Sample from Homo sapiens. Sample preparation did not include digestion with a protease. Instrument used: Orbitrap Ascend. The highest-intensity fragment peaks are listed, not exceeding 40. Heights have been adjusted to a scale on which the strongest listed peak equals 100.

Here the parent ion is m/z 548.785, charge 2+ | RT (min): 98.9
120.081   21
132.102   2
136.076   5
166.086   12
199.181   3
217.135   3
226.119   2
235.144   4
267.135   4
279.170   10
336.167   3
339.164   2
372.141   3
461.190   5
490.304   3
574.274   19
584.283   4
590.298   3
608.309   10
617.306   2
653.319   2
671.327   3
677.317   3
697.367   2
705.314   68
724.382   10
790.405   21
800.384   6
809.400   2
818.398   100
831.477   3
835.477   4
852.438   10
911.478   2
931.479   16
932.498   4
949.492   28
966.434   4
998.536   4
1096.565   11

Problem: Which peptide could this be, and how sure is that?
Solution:
1. HDHALMIIF (prob. 99%)

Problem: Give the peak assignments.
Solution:
166.09 y1
279.17 y2
461.19 b4
574.27 b5
705.31 b6
818.40 b7
931.48 b8
372.14 b3-H2O
800.38 b7-H2O
677.32 a6
790.41 a7
1096.57 precursor
120.08 imm(F)
Likely interfering peptide: VYKVPPFTF (2+), giving y2 267.14, b4 490.30, y5 608.31, b7 831.48, y7 835.48, y8 998.54